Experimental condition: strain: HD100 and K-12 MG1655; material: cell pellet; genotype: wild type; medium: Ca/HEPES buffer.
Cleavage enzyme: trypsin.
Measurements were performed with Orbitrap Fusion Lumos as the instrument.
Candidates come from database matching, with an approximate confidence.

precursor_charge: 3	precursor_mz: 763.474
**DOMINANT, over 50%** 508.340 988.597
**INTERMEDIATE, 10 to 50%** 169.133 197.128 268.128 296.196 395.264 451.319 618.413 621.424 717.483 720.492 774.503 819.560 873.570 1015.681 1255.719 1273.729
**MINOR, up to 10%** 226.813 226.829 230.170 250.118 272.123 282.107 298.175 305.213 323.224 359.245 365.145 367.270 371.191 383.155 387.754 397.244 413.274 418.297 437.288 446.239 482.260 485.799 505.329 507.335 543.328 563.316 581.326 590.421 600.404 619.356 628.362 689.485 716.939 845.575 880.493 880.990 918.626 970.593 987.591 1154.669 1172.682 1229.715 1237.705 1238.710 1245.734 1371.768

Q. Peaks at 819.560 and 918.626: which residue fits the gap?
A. Peak-to-peak difference 99.066; matches valine (V), residue mass 99.068.

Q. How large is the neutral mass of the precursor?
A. With 1.00728 as the proton mass, (m/z − 1.00728) × 3 = 2287.400 Da.

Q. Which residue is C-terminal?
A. Residue: lysine (K).

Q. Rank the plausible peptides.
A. (+304.21)-LSLVGVDPSTPVVVLGK(+304.21) (very strong)

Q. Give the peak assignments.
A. 169.133 internal-PV-28 | 197.128 internal-PV | 272.123 internal-GVD | 296.196 internal-PVV | 298.175 internal-TPV | 305.213 intact tag | 371.191 internal-VGVD | 395.264 internal-PVVV | 397.244 internal-TPVV | 418.297 b1 | 451.319 y1 | 482.260 internal-PSTPV | 505.329 b2 | 508.340 y2 | 581.326 internal-PSTPVV | 590.421 a3 | 600.404 b3-18 | 618.413 b3 | 621.424 y3 | 689.485 a4 | 717.483 b4 | 720.492 y4 | 774.503 b5 | 819.560 y5 | 845.575 a6 | 873.570 b6 | 918.626 y6 | 970.593 b7-18 | 988.597 b7 | 1015.681 y7 | 1154.669 b9-18 | 1172.682 b9 | 1245.734 a10 | 1255.719 b10-18 | 1273.729 b10

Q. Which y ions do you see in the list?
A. y1, y2, y3, y4, y5, y6 and y7.

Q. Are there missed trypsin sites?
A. The peptide contains none.

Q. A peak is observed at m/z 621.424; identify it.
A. The ion observed at m/z 621.424 is y3. It represents the last 3 residues (LGK), charge 1+.

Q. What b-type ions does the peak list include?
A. b1, b2, b3, b4, b5, b6, b7, b9 and b10.